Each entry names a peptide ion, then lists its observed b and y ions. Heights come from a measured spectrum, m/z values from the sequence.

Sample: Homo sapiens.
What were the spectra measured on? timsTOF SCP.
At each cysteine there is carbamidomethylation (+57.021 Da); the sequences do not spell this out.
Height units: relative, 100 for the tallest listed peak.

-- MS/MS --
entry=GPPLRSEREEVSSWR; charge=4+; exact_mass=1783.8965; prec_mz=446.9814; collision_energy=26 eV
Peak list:
[252.134, 100] b3+
[446.712, 62] y7++
[448.230, 76] y3+
[511.773, 67] b9++
[524.762, 97] y8++
[535.262, 57] y4+
[589.283, 100] y9++
[634.331, 86] y5+
[763.373, 65] y6+
[892.416, 81] y7+

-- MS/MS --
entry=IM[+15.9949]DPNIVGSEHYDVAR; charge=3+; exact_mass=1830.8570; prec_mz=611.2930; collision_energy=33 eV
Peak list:
[261.127, 36] b2+
[345.224, 32] y3+
[376.154, 41] b3+
[380.690, 48] y6++
[445.212, 33] y7++
[460.251, 18] y4+
[473.206, 33] b4+
[517.239, 27] y9++
[566.773, 92] y10++
[587.249, 33] b5+
[623.315, 11] y5+
[680.336, 38] y12++
[700.333, 14] b6+
[728.863, 100] y13++
[760.374, 28] y6+
[786.376, 34] y14++
[856.423, 25] b8+
[859.894, 29] y15++
[889.416, 23] y7+
[943.455, 16] b9+
[976.448, 13] y8+
[1033.470, 54] y9+
[1132.538, 23] y10+
[1245.622, 24] y11+

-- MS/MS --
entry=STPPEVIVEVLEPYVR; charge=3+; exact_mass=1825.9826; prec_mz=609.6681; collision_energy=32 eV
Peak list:
[437.251, 25] y3+
[534.303, 100] y4+
[611.304, 81] b6+
[776.430, 21] y6+
[875.499, 50] y7+

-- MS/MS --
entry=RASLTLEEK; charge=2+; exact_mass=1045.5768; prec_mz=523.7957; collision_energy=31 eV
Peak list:
[276.155, 45] y2+
[405.198, 21] y3+
[428.262, 37] b4+
[518.282, 57] y4+
[529.309, 33] b5+
[619.330, 39] y5+
[642.393, 98] b6+
[771.436, 100] b7+
[819.446, 27] y7+
[890.483, 30] y8+
[900.479, 35] b8+